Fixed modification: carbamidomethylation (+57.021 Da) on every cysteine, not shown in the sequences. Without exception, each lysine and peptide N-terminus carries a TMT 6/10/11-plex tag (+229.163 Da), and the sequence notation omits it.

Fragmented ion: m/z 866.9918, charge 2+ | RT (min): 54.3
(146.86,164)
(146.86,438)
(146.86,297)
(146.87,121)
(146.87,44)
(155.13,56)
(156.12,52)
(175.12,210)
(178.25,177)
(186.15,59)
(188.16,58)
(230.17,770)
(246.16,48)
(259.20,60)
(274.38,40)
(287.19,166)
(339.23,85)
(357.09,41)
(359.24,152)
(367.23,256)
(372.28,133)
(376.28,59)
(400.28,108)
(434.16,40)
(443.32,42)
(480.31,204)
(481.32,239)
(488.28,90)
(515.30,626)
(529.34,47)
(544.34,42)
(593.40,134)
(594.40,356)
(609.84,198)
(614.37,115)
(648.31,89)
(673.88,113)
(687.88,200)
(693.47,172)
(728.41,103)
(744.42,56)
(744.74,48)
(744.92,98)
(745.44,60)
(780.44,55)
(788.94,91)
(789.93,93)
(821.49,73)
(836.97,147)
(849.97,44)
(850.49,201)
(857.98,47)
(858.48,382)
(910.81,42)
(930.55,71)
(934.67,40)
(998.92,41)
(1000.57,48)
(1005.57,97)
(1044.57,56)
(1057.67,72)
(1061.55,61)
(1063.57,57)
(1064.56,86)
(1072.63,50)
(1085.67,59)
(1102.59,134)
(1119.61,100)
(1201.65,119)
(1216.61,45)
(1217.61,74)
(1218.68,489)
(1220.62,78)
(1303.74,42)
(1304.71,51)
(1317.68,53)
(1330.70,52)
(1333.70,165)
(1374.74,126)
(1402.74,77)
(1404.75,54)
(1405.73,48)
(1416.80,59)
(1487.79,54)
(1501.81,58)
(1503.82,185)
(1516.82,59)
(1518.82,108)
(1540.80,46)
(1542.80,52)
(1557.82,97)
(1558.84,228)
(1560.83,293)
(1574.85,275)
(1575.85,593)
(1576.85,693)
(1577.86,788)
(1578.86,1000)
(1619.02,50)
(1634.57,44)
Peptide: GLDVNKCEIAR [secure]
Mods: only the fixed ones
Calculated monoisotopic mass: 1731.9707 Da
Error: -1.0 ppm
Intensity explained: 33%
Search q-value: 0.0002
Precursor neutral mass: 1731.969 Da
Peak labels:
230.17  cleaved tag
515.30  b3
1218.68  y8
858.48  prec-NH3²⁺
175.12  y1
687.88  b8²⁺
609.84  y8²⁺
287.19  b1
1333.70  y9
359.24  y3
1102.59  y7-NH3
372.28  a2
1374.74  b8
1201.65  y8-NH3
614.37  b4
400.28  b2
728.41  b5
1119.61  y7
744.92  b9²⁺ 13C
1005.57  y6
488.28  y4
648.31  y5
1057.67  a6
259.20  a1
1085.67  b6
744.42  b9²⁺
246.16  y2
857.98  prec-H2O²⁺

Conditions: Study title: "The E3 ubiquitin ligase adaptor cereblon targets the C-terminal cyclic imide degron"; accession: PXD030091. Species listed for the study: Homo sapiens and Bos taurus. The study maps C-terminal cyclic imide post-translational modifications in proteins and tests whether the E3 ligase adaptor cereblon recognises them as degrons. Proteomes of tissues (red blood cells, bovine lens) and human cell lines were profiled by TMT-labelled quantitative proteomics to see how cereblon regulates these modifications globally. Conditions of this sample: strain: MM.1S; material: cells. Protease: trypsin. MS instrument: Orbitrap Fusion Lumos | fragmentation: HCD.